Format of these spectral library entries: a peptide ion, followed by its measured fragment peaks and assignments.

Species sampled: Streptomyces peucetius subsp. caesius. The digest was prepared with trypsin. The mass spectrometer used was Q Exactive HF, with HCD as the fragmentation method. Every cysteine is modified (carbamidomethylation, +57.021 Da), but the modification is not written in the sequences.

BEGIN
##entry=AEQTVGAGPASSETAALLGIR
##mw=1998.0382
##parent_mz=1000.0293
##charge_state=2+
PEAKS
[148.426]=0.06
[155.082]=0.07 <GP internal>
[163.415]=0.08
[167.082]=0.10
[172.327]=0.07
[173.091]=0.06 <a(2)>
[175.119]=0.19 <y(1)>
[185.092]=0.10
[186.534]=0.07
[201.087]=0.14 <b(2)>
[212.102]=0.21
[224.209]=0.33
[266.151]=0.10
[301.518]=0.16
[311.171]=0.10
[329.145]=0.27 <b(3)>
[345.224]=0.19 <y(3)>
[383.193]=0.08
[387.038]=0.07
[412.181]=0.41 <b(4)-H2O>
[430.191]=0.13 <b(4)>
[511.253]=0.10 <b(5)-H2O>
[587.283]=0.09
[801.392]=0.13
[1117.623]=0.14 <y(11)>
[1159.577]=0.10
[1230.621]=0.15
[1285.716]=0.49 <y(13)>
[1342.737]=0.78 <y(14)>
[1359.661]=0.10
[1413.764]=0.18 <y(15)>
[1470.794]=1.00 <y(16)>
[1474.757]=0.08
[1569.869]=0.14 <y(17)>
[1571.815]=0.08
[1915.424]=0.08
END
Confidence: high

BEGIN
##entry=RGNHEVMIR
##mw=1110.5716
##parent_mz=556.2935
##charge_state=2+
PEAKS
[82.485]=0.06
[84.081]=0.24
[86.097]=0.28 <immonium L/I>
[101.071]=0.07
[110.072]=0.15 <immonium H>
[112.087]=0.17 <immonium R-NH3>
[115.087]=0.09
[116.071]=0.08
[129.102]=0.38
[134.029]=0.06
[136.076]=0.38
[138.055]=0.10
[141.102]=0.09
[157.108]=0.13 <y(1)-H2O>
[158.092]=0.10 <y(1)-NH3>
[169.096]=0.09
[170.844]=0.07
[175.119]=0.74 <y(1)>
[197.102]=0.09 <b(2)-NH3>
[200.139]=0.09
[225.754]=0.15
[225.775]=0.08
[233.091]=0.11
[261.086]=0.09
[271.178]=0.07 <y(2)-NH3>
[272.174]=0.10
[278.115]=0.45
[288.203]=0.67 <y(2)>
[297.639]=0.15 <b(5)^2>
[301.499]=0.11
[333.179]=0.06
[338.663]=0.07 <b(6)-NH3^2>
[347.175]=0.42 <b(6)^2>
[412.694]=0.13 <b(7)^2>
[457.223]=0.07
[476.280]=0.11
[478.269]=0.20
[518.311]=0.20 <y(4)>
[526.300]=0.12
[535.307]=0.08
[538.448]=0.07
[538.801]=0.10
[547.308]=0.18
[547.780]=1.00 <parent-NH3^2>
[594.276]=0.11 <b(5)>
[647.354]=0.09 <y(5)>
[648.335]=0.14
[649.327]=0.15
[719.366]=0.16
[726.447]=0.07
[807.401]=0.11
[824.396]=0.22
[825.410]=0.09
[833.447]=0.08
[893.477]=0.07
[909.479]=0.12
[937.459]=0.10 <b(8)>
[955.479]=0.08 <y(8)>
END
Confidence: high

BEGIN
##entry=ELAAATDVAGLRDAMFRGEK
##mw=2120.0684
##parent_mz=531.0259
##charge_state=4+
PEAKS
[147.113]=0.07 <y(1)>
[155.082]=0.18 <AT-H2O internal>
[157.133]=0.09 <LA-CO internal>
[159.092]=0.10
[169.097]=0.09
[169.134]=0.24
[171.076]=0.15
[171.113]=0.09 <VA internal>
[171.149]=0.08
[173.093]=0.18 <AT internal>
[173.129]=0.16
[175.119]=0.33
[185.128]=0.07 <LA internal>
[187.108]=0.19
[189.088]=0.13 <TD-CO internal>
[197.129]=0.62
[201.087]=0.08
[201.124]=0.08
[207.113]=0.28
[215.139]=1.00 <a(2)>
[217.082]=0.31 <TD internal>
[225.123]=0.17 <b(2)-H2O>
[243.134]=0.22 <b(2)>
[246.157]=0.22
[268.166]=0.28
[270.109]=0.15 <ATD-H2O internal>
[288.121]=0.14 <ATD internal>
[296.161]=0.59 <b(3)-H2O>
[301.515]=0.09
[314.172]=0.10 <b(3)>
[316.151]=0.07 <y(3)-NH3>
[332.108]=0.19
[333.180]=0.08 <y(3)>
[339.202]=0.09
[367.196]=0.18 <b(4)-H2O>
[401.218]=0.07
[535.282]=0.21
[576.284]=0.07
[579.290]=0.13
[611.807]=0.33
[634.354]=0.17
[640.334]=0.41 <y(11)^2>
[661.339]=0.21
[662.332]=0.17
[667.338]=0.18 <y(12)-NH3^2>
[675.851]=0.83 <y(12)^2>
[710.337]=0.07
[716.872]=0.10 <y(13)-NH3^2>
[718.852]=0.20
[725.385]=0.64 <y(13)^2>
[726.398]=0.27
[769.374]=0.21
[773.891]=0.08 <y(14)-H2O^2>
[774.388]=0.13 <y(14)-NH3^2>
[782.898]=0.70 <y(14)^2>
[804.892]=0.11
[824.909]=0.11 <y(15)-NH3^2>
[833.424]=0.54 <y(15)^2>
[838.414]=0.22
[859.934]=0.08 <y(16)-H2O^2>
[864.437]=0.15
[868.937]=0.32 <y(16)^2>
[904.455]=0.08 <y(17)^2>
[952.513]=0.07
END
Confidence: high